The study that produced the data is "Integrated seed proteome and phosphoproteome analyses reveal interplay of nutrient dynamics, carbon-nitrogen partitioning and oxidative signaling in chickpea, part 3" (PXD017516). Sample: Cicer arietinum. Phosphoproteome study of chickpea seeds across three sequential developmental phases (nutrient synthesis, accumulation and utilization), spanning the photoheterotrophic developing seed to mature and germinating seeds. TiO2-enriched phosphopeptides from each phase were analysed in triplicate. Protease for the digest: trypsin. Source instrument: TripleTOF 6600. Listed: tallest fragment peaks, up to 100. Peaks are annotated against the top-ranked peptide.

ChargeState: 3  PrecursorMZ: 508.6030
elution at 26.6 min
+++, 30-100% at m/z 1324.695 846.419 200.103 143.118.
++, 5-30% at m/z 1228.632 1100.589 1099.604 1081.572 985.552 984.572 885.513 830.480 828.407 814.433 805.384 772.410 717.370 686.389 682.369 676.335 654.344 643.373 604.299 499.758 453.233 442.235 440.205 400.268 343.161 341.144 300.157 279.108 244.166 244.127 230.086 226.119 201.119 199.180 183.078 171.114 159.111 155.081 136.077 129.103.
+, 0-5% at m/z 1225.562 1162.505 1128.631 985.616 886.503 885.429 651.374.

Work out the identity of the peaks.
y2 +PK 244.166 | y3 +R 400.268 | y5 +GW 643.373 | y6 +E 772.410 | y8 +VI 984.572 | y9 +D 1099.604 | y11 +PQ 1324.695 | b2 +AQ 200.103 | y1-H2O 129.103 | y9-H2O 1081.572 | y11-NH3^2+ 654.344 | b2-NH3 183.078 | internal IEG 300.157 | internal PQD 341.144 | internal QDV 343.161

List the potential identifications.
AQPQDVIEGWRPK (confidence 99%)

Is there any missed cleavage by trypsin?
None.

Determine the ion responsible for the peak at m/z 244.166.
At m/z 244.166 the ion is y2, which denotes the last 2 residues (PK), charge 1+.

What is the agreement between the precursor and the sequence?
The mass error is -1.3 ppm, as the calculated m/z is 508.6037.

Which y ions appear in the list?
y2, y3, y5, y6, y8, y9 and y11.